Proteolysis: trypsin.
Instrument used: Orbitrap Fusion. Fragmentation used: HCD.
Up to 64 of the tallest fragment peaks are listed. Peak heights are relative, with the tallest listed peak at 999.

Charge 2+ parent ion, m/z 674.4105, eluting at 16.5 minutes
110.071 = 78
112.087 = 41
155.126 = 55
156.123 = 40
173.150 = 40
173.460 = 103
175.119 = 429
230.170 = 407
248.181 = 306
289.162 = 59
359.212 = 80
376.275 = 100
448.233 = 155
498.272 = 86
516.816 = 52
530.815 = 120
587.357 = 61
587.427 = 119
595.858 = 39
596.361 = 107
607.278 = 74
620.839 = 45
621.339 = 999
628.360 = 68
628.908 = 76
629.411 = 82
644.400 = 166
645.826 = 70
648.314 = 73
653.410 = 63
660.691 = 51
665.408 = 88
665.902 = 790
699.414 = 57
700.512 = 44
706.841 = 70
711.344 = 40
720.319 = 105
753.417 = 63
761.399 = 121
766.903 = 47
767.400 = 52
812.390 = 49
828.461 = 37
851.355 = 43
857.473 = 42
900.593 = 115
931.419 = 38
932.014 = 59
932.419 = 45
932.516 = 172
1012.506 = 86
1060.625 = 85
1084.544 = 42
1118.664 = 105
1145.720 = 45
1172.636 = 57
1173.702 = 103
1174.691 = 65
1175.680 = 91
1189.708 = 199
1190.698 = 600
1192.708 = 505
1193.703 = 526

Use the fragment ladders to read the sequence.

A precursor at m/z 674.4105 with charge 2+ means a neutral mass of 1346.806 Da.

The y series goes from the C-terminus, and its starting value is water plus a proton (19.018):
y1 175.119: +156.101 = R
y3 448.233: +273.114 = a gap that fits C(+57.02) + L/I, or S + W (order open)
y5 648.314: +200.081 = a gap that fits A + E (order open)
y6 761.399: +113.085 = L/I
From the end of the y ladder to the whole peptide (MH+): 586.41 = K(+229.16) with the terminal +229.16

b series, read from the N-terminus, starting from a proton (1.007):
b1 587.427: +586.420 = K(+229.16) with the terminal +229.16
b2 700.512: +113.085 = L/I
b4 900.593: +200.081 = a gap that fits A + E (order open)
b5 1060.625: +160.032 = C(+57.02)
b6 1173.702: +113.077 = L/I
Final b -> MH+ less water: 156.10 = R

From these steps alone: [TMT6plex]-K[TMT6plex]L[200.081 Da]C[Carbamidomethyl]LR. L stands for leucine or isoleucine, which have the same mass.

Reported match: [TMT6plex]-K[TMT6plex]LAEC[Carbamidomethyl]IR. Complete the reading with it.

The gap of 200.081 is AE, calculated 200.080.
Total: 1346.811 Da calculated, 1346.806 Da from the precursor.

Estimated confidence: 98%
Annotated peaks:
  665.902 precursor-NH3++
  175.119 y1
  230.170 whole tag
  448.233 y3
  761.399 y6
  530.815 b5++
  587.427 b1
  900.593 b4
  1173.702 b6
  665.408 precursor-H2O++
  1060.625 b5
  648.314 y5
  587.357 b6++
  700.512 b2
  112.087 imm. R-NH3